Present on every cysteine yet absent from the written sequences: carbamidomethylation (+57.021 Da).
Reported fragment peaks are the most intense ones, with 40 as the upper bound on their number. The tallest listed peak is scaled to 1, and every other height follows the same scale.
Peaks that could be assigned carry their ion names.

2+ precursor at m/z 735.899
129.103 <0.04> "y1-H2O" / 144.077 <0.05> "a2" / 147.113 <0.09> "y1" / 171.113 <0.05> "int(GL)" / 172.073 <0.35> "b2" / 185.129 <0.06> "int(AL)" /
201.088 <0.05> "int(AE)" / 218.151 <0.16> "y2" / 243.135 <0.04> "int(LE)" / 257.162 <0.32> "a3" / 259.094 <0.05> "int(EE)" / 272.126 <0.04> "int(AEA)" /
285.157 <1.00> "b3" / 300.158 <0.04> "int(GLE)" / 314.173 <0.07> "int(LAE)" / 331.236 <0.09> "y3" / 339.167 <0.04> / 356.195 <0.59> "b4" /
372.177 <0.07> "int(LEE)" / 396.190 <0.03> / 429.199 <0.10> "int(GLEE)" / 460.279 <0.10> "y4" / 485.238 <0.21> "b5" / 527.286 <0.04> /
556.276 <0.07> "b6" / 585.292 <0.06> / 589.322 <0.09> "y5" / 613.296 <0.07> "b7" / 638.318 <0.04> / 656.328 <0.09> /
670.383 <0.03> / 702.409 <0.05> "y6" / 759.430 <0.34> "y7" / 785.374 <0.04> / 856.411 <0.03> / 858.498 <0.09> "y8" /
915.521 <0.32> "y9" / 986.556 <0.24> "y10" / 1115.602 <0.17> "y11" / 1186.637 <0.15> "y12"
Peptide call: [+43.0058]-GALAEAGVGLEEIAK
P(correct): 99%
Monoisotopic mass: 1469.7726 Da
Matched intensity: 93%
Cleavages seen: 13 of 14
Source protein: Triokinase/FMN cyclase (TKFC, Q3LXA3)
Location: 165-179
Species: Homo sapiens
Neutral mass: 1469.783 Da
Residues whose order the peaks leave open: G1-A2

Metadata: Taxonomy: Homo sapiens. The sample: clinical group: histologically normal; time: adult; material: liver; extract: basic reversed-phase peptide fractionation; method: basic reversed-phase fractionation, LTQ Orbitrap Velos; fraction: 01. Fragmentation type: HCD.